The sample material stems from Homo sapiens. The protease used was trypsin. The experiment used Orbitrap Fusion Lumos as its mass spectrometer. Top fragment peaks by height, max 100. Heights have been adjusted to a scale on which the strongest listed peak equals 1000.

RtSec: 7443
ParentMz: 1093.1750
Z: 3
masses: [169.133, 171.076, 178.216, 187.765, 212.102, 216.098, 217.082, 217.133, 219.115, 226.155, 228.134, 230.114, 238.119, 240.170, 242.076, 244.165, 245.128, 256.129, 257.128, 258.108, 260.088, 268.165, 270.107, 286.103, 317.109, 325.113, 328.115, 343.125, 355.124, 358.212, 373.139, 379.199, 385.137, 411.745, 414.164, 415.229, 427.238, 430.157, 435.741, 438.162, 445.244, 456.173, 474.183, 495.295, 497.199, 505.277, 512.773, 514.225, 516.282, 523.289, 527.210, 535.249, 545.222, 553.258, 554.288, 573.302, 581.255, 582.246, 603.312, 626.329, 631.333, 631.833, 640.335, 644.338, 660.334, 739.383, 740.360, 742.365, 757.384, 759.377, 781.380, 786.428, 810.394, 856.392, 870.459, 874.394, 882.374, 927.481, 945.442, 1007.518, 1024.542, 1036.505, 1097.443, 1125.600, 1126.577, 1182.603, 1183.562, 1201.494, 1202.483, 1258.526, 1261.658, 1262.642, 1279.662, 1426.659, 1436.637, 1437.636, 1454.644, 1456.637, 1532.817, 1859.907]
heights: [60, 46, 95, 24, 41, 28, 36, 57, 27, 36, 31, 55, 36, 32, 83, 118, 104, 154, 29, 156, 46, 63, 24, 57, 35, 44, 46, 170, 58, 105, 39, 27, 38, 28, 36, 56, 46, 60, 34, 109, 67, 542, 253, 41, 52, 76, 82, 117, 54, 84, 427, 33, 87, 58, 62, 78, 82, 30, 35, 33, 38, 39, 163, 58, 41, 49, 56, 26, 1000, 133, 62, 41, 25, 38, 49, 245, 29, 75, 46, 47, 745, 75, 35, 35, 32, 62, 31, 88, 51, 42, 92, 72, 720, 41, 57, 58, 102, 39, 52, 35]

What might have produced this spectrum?
  (+42.01)-AGSDTAPFLSQADDPDDGPVPGTPGLPGSTGNPK (confidence 99%)

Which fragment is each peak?
b2	171.076
internal NP	212.102
internal SQ	216.098
internal DT	217.082
internal PF-CO	217.133
y2-H2O	226.155
a3	230.114
internal PGT-H2O	238.119
internal GSD-H2O	242.076
y2	244.165
internal PF	245.128
internal PGT	256.129
b3	258.108
internal GSD	260.088
internal PGL	268.165
internal DGP	270.107
internal DDP	328.115
b4-H2O	355.124
y3	358.212
b4	373.139
y8(2+)	379.199
internal PDDG	385.137
y4	415.229
internal QADD	430.157
y9(2+)	435.741
internal PFLS	445.244
b5-H2O	456.173
b5	474.183
y11(2+)	512.773
internal PGSTGN	514.225
y5	516.282
internal PGTPGL	523.289
b6-H2O	527.210
b6	545.222
y12-H2O(2+)	554.288
internal PFLSQ	573.302
internal PDDGPV	581.255
y6	603.312
y14-H2O(2+)	631.333
y14-NH3(2+)	631.833
y14(2+)	640.335
internal PFLSQA	644.338
y7	660.334
y8-H2O	739.383
y8-NH3	740.360
y8	757.384
y9	870.459
y10	927.481
y11-NH3	1007.518
y11	1024.542
y12	1125.600
y13	1182.603
y14-H2O	1261.658
y14-NH3	1262.642
y14	1279.662
y17	1532.817
y20	1859.907

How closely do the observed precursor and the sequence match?
Calculated m/z: 1093.1759; error: -0.8 ppm.

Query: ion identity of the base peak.
m/z 757.384 is y8: the last 8 residues (PGSTGNPK), charge 1+.

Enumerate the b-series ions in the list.
b2, b3, b4, b5 and b6.